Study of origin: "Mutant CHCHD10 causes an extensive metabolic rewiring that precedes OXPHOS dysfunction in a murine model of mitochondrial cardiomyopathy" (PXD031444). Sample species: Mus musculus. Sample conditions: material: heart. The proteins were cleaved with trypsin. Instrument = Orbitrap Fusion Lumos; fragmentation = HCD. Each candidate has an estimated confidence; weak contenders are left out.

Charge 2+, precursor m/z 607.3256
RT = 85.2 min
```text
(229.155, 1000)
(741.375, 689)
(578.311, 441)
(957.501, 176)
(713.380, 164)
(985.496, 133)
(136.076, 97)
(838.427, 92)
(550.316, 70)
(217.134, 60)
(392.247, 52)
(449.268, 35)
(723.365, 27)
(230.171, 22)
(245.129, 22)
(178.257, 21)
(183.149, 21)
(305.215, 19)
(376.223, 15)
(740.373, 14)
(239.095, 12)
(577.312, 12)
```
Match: [TMTpro]-SGEYPFPL
Match probability: 0.99
Competing matches: none close
Chemical formula: C52[13C]7H85N9[15N]2O16; Theoretical neutral mass: 1212.6351 Da; Precursor mass error: +1.2 ppm; Intensity explained: 97%; Backbone bonds with an ion: 6 of 7; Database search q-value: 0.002; Cleavage: one end was not made by the enzyme; Order not fixed by the main ion series: P7-L8
Peak assignments:
  136.076 Imm-Y
  217.134 internal PF-CO
  229.155 y2
  245.129 internal PF
  305.215 intact tag
  376.223 y3
  392.247 b1
  449.268 b2
  550.316 a3
  578.311 b3
  713.380 a4
  723.365 b4-H2O
  741.375 b4
  838.427 b5
  957.501 a6
  985.496 b6